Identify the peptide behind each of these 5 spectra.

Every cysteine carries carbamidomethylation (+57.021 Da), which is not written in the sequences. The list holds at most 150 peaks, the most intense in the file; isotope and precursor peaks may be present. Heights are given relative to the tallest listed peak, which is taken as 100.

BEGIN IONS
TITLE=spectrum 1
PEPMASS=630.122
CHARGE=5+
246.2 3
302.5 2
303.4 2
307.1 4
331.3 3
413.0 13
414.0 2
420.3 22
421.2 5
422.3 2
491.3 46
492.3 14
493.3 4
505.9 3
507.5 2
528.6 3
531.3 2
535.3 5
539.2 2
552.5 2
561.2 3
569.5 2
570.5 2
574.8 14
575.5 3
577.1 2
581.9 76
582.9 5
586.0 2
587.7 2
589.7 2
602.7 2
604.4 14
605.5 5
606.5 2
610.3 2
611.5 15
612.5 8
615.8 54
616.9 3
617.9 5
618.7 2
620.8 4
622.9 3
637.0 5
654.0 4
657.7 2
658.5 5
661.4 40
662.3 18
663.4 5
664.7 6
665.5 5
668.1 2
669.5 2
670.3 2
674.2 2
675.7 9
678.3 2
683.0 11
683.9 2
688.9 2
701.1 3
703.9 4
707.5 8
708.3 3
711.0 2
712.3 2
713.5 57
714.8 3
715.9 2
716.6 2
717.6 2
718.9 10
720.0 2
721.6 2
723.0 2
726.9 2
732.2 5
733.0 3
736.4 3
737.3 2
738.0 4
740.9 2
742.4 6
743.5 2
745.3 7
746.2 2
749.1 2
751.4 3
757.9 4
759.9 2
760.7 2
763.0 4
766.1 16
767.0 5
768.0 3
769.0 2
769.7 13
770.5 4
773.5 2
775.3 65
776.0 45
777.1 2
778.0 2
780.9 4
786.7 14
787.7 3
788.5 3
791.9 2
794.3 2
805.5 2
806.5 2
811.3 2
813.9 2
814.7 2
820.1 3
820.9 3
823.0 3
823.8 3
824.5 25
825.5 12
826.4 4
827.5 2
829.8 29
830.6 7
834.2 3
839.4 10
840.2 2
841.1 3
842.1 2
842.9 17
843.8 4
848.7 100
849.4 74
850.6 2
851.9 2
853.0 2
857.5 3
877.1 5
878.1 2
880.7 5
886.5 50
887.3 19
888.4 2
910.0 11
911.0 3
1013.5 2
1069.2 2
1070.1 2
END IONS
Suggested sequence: VAELLDKEGFHNEKDIGQLWYGLALCK, 90%
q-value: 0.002
Neutral mass: 3145.574 Da
Residues whose order the peaks leave open: V1-Q18, C26-K27
Matched peaks: 848.7 is b22^3+, 775.3 is b20^3+, 713.5 is b19^3+, 886.5 is b23^3+, 491.3 is y4, 661.4 is y6, 829.8 is b21^3+, 824.5 is y7, 420.3 is y3, 662.3 is y6 isotope, 492.3 is y4 isotope, 604.4 is y5, 413.0 is y7^2+, 825.5 is y7 isotope, 910.0 is b24^3+, 675.7 is b18^3+, 421.2 is y3 isotope, 605.5 is y5 isotope, 307.1 is y2

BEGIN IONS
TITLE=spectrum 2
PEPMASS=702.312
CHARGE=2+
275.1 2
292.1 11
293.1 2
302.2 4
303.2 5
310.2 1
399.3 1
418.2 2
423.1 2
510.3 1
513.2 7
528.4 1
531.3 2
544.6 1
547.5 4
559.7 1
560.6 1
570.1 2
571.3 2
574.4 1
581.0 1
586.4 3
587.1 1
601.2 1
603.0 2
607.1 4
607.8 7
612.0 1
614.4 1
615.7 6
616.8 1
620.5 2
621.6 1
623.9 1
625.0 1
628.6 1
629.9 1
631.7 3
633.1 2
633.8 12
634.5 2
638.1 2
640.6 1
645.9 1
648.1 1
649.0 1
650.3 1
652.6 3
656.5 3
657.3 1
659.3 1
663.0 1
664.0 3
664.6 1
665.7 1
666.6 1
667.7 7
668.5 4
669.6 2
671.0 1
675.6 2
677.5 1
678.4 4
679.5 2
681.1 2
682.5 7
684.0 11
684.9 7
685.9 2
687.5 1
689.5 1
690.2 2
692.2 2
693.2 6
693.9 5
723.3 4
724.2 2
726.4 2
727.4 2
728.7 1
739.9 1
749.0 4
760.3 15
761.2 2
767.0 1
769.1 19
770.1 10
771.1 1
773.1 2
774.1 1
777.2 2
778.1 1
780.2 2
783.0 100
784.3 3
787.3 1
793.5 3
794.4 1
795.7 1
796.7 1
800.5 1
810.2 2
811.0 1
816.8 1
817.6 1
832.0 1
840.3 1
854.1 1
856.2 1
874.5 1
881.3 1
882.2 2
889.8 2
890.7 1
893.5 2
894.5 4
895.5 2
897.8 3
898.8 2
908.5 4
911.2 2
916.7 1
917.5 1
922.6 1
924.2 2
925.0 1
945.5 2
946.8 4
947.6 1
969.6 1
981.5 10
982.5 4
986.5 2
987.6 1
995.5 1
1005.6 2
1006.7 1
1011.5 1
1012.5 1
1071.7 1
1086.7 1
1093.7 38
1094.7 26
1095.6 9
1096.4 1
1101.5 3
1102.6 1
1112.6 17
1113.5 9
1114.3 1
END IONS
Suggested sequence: YQMSTDFIDQR, 99%
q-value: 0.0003
Neutral mass: 1402.609 Da
Residues whose order the peaks leave open: Y1-Q2, F7-I8, Q10-R11
Matched peaks: 1112.6 is y9, 292.1 is b2, 981.5 is y8, 1113.5 is y9 isotope, 303.2 is y2, 982.5 is y8 isotope, 678.4 is y5, 894.5 is y7, 793.5 is y6, 1101.5 is b9, 423.1 is b3, 418.2 is y3, 986.5 is b8, 679.5 is y5 isotope, 895.5 is y7 isotope, 1102.6 is b9 isotope, 794.4 is y6 isotope, 987.6 is b8 isotope

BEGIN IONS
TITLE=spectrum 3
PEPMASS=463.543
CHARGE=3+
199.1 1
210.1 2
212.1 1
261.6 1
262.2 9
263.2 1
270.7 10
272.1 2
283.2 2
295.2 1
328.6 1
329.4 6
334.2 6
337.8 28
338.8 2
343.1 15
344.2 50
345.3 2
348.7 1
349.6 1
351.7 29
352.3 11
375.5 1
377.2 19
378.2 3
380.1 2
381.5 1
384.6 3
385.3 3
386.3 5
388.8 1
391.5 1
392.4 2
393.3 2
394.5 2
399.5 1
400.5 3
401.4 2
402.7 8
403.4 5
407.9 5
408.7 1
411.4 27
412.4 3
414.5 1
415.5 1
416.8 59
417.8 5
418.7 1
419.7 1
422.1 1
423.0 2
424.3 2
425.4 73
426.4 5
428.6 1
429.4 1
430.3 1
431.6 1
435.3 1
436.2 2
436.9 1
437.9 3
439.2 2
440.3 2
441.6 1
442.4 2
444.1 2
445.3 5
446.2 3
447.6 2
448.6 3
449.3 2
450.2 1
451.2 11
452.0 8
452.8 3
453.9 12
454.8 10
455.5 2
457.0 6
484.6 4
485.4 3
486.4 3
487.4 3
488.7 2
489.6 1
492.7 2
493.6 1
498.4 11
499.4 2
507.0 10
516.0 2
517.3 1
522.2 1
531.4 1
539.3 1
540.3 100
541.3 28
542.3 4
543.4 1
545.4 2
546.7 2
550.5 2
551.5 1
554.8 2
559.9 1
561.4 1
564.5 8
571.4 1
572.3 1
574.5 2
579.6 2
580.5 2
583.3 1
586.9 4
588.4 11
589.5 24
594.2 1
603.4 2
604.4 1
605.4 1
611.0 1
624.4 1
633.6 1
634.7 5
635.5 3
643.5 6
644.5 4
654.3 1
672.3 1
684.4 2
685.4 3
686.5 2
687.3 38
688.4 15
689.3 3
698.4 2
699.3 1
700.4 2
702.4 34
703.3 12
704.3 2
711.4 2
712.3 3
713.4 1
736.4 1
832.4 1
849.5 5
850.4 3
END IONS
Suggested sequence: CKADNLFYDSR, 99%
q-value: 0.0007
Neutral mass: 1387.607 Da
Residues whose order the peaks leave open: C1-L6, S10-R11
Matched peaks: 540.3 is y4, 425.4 is b7^2+, 344.2 is y5^2+, 687.3 is y5, 702.4 is b6, 351.7 is b6^2+, 541.3 is y4 isotope, 377.2 is y3, 688.4 is y5 isotope, 703.3 is b6 isotope, 270.7 is y4^2+, 507.0 is b8^2+, 262.2 is y2, 849.5 is b7, 378.2 is y3 isotope, 850.4 is b7 isotope, 684.4 is b6-18

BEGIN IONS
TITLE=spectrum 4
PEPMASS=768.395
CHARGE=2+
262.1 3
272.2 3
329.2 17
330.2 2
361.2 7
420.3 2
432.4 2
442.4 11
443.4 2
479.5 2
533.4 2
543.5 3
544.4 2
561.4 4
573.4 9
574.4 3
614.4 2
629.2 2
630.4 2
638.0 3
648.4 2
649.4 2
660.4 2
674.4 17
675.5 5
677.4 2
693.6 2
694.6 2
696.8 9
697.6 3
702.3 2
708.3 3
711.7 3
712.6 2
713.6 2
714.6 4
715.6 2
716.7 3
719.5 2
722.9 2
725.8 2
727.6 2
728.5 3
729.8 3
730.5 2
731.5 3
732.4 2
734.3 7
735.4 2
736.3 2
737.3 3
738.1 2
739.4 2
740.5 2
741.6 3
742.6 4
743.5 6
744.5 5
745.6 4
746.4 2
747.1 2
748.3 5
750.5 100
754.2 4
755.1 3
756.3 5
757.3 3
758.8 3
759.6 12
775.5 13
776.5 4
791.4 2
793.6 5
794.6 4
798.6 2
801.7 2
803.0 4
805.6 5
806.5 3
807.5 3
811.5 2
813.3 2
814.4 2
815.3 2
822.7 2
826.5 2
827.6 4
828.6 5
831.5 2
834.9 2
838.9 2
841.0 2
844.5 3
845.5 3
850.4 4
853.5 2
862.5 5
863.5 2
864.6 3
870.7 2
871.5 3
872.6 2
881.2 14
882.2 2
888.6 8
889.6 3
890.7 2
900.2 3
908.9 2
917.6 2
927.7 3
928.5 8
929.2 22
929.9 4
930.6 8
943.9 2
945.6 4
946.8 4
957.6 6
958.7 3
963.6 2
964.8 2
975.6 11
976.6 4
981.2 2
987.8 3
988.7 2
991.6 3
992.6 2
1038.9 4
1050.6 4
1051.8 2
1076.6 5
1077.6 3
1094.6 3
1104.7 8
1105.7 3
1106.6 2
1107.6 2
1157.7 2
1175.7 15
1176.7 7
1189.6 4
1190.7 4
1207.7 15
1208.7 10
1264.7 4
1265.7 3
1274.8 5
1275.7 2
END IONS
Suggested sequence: NFVAESLTTMLGPR, 99%
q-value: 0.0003
Neutral mass: 1534.775 Da
Residues whose order the peaks leave open: N1-F2, P13-R14
Matched peaks: 329.2 is y3, 674.4 is y6, 1207.7 is b11, 1175.7 is y11, 775.5 is y7, 759.6 is p-18^2+, 442.4 is y4, 975.6 is y9, 1208.7 is b11 isotope, 573.4 is y5, 1104.7 is y10, 888.6 is y8, 361.2 is b3, 1176.7 is y11 isotope, 957.6 is y9-18, 743.5 is b7-18, 862.5 is b8, 1076.6 is b10-18, 675.5 is y6 isotope, 1274.8 is y12, 1264.7 is b12, 1189.6 is b11-18, 945.6 is b9-18, 976.6 is y9 isotope, 776.5 is y7 isotope, 561.4 is b5, 272.2 is y2, 871.5 is y8-17, 1265.7 is b12 isotope, 1094.6 is b10, 1105.7 is y10 isotope, 262.1 is b2, 574.4 is y5 isotope, 889.6 is y8 isotope, 845.5 is b8-17, 844.5 is b8-18, 1275.7 is y12 isotope, 863.5 is b8 isotope, 963.6 is b9, 533.4 is a5, 872.6 is y8-17 isotope, 443.4 is y4 isotope

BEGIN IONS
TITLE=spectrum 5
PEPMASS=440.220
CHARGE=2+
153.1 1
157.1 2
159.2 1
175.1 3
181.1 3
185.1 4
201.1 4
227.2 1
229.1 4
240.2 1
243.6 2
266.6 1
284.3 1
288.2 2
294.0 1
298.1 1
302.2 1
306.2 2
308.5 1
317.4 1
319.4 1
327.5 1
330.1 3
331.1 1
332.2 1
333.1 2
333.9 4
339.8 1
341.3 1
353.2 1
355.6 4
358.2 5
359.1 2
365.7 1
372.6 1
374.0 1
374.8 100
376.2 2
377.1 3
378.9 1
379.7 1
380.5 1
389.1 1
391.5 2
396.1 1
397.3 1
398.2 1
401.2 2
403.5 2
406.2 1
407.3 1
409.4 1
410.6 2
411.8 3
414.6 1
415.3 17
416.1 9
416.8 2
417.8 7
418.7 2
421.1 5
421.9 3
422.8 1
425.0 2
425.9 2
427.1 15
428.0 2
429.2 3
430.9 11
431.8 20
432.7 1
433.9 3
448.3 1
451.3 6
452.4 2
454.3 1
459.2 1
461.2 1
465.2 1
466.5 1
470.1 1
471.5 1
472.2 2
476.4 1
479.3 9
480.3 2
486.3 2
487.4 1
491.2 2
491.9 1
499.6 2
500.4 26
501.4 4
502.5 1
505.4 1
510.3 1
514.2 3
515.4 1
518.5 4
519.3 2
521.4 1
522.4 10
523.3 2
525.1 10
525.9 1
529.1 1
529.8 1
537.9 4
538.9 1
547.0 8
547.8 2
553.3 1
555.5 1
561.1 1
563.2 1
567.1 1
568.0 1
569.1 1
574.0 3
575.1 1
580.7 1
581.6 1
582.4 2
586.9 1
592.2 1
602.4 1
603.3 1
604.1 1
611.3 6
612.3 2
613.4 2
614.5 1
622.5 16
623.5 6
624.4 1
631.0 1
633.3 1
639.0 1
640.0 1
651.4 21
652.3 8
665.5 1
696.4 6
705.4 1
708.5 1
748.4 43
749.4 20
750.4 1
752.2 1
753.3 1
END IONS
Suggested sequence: MPEAYIR, 99%
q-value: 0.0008
Neutral mass: 878.425 Da
Residues whose order the peaks leave open: Y5-I6
Matched peaks: 374.8 is y6^2+, 748.4 is y6, 651.4 is y5, 749.4 is y6 isotope, 522.4 is y4, 652.3 is y5 isotope, 451.3 is y3, 358.2 is b3, 201.1 is a2, 229.1 is b2, 175.1 is y1, 429.2 is b4, 330.1 is a3, 523.3 is y4 isotope, 452.4 is y3 isotope, 359.1 is b3 isotope

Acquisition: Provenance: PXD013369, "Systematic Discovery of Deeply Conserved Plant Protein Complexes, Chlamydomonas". The sample material stems from Chlamydomonas reinhardtii. Experimental condition: run type: fraction series; strain: UTEX 2337 (cell wall-less); material: whole cells; extract: nuclear extract (CelLytic PN kit); method: size exclusion fractionation (BioSep-SEC-s4000), Orbitrap Fusion; fraction: 34. Enzymatic digestion was performed using trypsin. Fragment m/z values are accurate only to about 0.5.